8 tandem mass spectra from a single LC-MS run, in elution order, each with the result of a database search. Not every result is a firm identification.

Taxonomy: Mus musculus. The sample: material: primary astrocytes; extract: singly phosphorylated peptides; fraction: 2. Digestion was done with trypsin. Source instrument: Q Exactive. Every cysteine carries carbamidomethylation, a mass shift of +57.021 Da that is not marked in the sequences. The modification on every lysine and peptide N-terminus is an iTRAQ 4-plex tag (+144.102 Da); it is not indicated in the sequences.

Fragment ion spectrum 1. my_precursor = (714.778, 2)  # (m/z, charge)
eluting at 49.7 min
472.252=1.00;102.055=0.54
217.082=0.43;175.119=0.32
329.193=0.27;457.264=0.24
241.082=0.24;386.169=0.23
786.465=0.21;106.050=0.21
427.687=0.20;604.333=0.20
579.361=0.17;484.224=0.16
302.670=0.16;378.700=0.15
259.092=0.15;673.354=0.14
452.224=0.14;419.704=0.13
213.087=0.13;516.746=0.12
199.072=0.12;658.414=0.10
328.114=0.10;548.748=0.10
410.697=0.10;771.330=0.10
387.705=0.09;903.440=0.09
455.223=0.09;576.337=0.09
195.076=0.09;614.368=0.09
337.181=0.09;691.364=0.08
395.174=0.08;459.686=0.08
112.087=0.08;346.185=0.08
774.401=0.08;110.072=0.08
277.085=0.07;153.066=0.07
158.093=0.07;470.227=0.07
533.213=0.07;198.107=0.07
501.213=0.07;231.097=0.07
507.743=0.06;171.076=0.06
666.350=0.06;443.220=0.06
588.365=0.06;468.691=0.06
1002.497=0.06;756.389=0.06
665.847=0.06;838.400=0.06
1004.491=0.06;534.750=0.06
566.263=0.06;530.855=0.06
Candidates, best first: not identified
Neutral mass: 1427.541 Da

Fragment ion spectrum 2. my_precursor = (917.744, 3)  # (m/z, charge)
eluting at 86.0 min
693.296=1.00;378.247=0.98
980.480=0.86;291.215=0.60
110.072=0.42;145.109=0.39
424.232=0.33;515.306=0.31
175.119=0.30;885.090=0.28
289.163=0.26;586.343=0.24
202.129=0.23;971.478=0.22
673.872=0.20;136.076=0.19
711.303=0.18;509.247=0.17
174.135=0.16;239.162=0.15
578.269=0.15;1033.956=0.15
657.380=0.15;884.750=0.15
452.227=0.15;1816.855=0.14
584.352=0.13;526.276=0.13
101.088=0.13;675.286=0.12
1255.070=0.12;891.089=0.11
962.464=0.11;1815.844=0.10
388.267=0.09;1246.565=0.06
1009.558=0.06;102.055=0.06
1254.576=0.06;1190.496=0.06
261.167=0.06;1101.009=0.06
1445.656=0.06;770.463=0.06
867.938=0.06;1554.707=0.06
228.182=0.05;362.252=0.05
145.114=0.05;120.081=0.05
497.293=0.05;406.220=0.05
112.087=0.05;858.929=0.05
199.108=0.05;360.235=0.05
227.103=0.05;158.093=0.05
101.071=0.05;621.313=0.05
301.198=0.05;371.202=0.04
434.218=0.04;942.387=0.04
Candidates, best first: unidentified
Neutral mass: 2750.210 Da

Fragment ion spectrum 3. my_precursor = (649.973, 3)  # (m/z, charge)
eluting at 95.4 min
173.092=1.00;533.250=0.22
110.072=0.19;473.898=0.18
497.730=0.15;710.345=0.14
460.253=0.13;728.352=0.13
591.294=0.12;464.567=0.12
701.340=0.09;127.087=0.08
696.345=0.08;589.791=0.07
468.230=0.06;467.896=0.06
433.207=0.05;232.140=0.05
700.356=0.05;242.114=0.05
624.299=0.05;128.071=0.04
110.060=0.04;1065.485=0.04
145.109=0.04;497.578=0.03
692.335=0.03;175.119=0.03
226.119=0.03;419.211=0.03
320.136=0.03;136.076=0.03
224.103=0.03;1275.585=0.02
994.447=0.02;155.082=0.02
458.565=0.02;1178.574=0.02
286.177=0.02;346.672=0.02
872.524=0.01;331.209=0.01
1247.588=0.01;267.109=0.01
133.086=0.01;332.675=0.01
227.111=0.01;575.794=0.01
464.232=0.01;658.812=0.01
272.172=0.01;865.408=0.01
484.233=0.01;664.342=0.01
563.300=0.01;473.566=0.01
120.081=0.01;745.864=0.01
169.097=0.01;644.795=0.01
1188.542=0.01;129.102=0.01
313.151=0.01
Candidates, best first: no reliable match
Neutral mass: 1946.897 Da

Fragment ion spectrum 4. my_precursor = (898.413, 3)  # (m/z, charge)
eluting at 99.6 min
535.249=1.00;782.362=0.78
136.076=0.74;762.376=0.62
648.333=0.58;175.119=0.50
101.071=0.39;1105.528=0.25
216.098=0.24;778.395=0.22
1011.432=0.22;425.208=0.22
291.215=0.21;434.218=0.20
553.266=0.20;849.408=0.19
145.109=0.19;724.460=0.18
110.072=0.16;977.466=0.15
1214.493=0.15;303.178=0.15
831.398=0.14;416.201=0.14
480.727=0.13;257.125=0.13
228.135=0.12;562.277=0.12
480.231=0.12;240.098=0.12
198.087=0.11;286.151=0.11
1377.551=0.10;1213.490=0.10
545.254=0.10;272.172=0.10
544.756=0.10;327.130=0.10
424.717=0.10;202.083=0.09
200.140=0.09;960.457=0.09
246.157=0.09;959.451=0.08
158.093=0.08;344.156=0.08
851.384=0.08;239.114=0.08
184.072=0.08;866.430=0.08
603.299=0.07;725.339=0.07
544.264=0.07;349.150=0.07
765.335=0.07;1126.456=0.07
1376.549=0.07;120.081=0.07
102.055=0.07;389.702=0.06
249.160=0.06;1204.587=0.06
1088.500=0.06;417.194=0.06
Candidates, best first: unidentified
Neutral mass: 2692.217 Da
A peptide near this m/z would explain some peaks: TSSDLNSQQVLYSDNNGYQMQR, 3+, precursor 898.08. Ions: y1+ 175.119, y2+ 303.178, y3+ 434.218, b4+ 535.249, y4+ 562.277, b5+ 648.333, y5+ 725.339, b6+ 762.376, y6+ 782.362, b7+ 849.408, b8+ 977.466, b9+ 1105.528, b10+ 1204.587

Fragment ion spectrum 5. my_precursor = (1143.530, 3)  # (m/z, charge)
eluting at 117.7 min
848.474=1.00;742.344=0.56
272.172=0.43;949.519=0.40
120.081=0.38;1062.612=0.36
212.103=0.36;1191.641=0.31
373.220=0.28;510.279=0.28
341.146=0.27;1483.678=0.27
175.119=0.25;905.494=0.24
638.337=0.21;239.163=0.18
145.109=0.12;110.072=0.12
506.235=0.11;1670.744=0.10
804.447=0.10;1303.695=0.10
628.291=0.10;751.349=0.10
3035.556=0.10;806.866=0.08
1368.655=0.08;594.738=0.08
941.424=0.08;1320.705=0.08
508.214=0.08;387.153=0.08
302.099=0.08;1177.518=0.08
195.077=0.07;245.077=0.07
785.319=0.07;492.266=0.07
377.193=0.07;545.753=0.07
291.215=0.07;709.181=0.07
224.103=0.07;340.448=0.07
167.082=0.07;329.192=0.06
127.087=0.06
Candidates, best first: none found
Neutral mass: 3427.568 Da

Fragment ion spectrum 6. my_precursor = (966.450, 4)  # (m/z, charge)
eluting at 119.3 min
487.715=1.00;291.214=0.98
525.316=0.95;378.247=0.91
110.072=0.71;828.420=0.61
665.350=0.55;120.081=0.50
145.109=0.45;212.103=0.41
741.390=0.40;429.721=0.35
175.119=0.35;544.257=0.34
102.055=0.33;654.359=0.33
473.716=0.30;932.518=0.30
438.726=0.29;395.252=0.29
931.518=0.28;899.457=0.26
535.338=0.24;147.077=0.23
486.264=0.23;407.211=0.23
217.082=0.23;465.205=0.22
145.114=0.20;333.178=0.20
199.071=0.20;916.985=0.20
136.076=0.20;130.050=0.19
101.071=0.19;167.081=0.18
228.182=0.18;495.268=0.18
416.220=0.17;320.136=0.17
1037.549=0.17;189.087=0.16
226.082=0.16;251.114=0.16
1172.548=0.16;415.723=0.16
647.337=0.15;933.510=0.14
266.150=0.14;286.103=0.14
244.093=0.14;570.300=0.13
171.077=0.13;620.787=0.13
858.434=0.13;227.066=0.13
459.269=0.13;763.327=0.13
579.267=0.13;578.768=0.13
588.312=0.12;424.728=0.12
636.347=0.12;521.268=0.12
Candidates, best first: not identified
Neutral mass: 3861.771 Da

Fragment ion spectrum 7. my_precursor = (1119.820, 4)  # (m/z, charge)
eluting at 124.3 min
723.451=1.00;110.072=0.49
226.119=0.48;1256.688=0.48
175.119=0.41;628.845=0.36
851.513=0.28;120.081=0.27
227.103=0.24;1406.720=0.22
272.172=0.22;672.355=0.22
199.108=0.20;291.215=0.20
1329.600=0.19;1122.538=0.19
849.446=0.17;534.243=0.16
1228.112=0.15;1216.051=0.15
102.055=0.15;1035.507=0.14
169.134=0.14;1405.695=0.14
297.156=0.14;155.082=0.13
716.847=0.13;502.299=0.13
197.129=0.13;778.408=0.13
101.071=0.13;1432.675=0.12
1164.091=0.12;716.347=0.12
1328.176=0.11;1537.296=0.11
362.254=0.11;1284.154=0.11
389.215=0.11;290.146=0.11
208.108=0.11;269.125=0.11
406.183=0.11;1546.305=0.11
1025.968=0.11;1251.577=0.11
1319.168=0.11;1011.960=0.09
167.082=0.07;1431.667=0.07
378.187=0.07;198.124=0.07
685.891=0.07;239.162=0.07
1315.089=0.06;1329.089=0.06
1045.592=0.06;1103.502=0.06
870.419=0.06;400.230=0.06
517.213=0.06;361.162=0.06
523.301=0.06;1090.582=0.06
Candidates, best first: unassigned
Neutral mass: 4475.251 Da

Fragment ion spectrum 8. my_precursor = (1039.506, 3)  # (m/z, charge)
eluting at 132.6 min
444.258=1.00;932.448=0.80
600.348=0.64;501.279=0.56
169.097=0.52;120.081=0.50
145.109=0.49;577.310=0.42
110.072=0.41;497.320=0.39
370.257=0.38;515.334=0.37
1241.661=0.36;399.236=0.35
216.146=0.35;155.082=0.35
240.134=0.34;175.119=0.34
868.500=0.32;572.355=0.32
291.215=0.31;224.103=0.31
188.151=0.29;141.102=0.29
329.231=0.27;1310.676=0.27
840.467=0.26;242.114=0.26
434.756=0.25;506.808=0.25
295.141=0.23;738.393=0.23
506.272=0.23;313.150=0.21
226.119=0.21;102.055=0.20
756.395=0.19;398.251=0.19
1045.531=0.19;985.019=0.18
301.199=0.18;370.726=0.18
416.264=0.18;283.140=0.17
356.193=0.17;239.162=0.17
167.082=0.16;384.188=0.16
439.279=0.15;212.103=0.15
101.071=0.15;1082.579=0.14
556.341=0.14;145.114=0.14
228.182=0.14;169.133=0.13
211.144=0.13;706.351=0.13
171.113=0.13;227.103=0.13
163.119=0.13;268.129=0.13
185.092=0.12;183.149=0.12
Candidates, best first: unassigned
Neutral mass: 3115.496 Da